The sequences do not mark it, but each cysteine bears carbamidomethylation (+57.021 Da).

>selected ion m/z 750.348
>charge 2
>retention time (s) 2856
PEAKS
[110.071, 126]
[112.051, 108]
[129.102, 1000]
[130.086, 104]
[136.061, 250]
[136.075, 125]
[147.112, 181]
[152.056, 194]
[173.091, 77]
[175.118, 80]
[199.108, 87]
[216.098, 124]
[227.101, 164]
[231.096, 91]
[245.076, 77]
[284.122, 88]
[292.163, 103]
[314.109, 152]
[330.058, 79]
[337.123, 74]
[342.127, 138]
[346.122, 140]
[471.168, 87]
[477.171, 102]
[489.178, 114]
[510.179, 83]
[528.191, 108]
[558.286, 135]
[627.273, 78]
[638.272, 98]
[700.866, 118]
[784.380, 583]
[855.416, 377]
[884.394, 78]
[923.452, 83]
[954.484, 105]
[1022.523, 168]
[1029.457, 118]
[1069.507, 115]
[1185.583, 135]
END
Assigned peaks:
y_1 +K 147.112
y_6 558.286
y_8 +PQ[Deamidated] 784.380
y_9 +A 855.416
y_10 +V 954.484
y_11 +D 1069.507
y_1-H2O 129.102
y_1-NH3 130.086
b_3-H2O 284.122
b_5-H2O 528.191
a_2 173.091
internal TED 346.122
Peptide: EATEDVAPQ[Deamidated]GPAGEK, probability 90%
Formula: C62H98N16O27
Backbone bonds with an ion: 6 of 14
Protein match: Amphiphysin (Amph, O08838)
Position in protein: 557-571
Species: Rattus norvegicus
Neutral mass: 1498.681 Da

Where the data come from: Species listed for the study: Macaca mulatta and Rattus norvegicus. The digesting enzyme was trypsin. Instrument: Q Exactive.